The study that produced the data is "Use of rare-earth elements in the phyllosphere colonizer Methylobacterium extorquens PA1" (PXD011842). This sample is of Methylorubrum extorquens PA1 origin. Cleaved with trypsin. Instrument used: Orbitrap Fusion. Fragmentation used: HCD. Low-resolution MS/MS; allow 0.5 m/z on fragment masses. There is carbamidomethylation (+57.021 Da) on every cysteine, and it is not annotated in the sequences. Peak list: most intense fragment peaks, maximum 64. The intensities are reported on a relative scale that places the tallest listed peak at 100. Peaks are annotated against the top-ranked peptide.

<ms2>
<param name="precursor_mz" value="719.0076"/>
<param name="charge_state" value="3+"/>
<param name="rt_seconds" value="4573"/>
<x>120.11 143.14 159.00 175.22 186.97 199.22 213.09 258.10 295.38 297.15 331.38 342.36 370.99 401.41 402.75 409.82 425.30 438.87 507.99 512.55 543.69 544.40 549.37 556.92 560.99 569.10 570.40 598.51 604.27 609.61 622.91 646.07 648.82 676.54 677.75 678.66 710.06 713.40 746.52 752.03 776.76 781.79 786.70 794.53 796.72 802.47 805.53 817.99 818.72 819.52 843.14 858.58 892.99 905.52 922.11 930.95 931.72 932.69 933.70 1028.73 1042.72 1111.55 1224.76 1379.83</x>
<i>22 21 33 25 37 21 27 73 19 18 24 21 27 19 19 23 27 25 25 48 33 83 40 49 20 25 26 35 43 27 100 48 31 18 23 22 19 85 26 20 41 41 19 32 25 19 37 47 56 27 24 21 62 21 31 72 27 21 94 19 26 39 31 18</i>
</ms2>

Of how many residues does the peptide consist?
The peptide has 18 residues.

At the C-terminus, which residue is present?
That is arginine (R).

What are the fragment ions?
  175.22 y_1 +R
  570.40 y_4 +EEH
  818.72 y_6 +TF
  409.82 y_6^2
  1042.72 y_17^2
  159.00 b_2 +AS
  794.53 b_7
  1111.55 b_10 +MAD
  1224.76 b_11 +L
  713.40 precursor-H2O^3
  120.11 F immonium
  819.52 y_6 iso1

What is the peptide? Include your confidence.
ASHPCQIMADLLTFEEHR (95%)

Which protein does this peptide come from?
Ornithine carbamoyltransferase (argF, A0AAX3WCY3), residues 140 to 157 (other genes whose proteins hold it: 1).

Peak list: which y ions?
y1, y4, y6 and y17.